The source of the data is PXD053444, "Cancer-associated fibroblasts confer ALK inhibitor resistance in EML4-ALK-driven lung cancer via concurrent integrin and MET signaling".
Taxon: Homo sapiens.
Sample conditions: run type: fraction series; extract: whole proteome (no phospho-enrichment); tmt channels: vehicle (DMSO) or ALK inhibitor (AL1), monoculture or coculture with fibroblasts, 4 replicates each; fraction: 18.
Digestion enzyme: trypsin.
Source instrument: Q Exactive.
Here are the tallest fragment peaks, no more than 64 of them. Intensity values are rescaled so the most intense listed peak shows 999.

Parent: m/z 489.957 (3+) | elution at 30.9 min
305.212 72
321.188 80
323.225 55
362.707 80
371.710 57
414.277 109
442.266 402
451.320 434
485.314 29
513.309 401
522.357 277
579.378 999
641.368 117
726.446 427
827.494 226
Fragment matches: y1 451.320; y2 522.357; y3 579.378; y4 726.446; y5 827.494; b2 513.309; b3 641.368; b3^2 321.188; b4^2 371.710; b4-H2O^2 362.707; a1 414.277; a2 485.314; whole tag 305.212
Candidate: (tmtpro)-HAQTFGAK(tmtpro)
Certainty: 0.99
Formula: C54[13C]14H108N14[15N]4O17
Calculated mass: 1466.8491 Da
Intensity explained: 88%
Cleavages seen: 6 of 7
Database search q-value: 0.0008
Source protein: Superkiller complex protein 2 (SKIC2, Q15477)
Position in protein: 532-539
Species: Homo sapiens
Observed mass: 1466.849 Da
Order taken from the database: H1-A2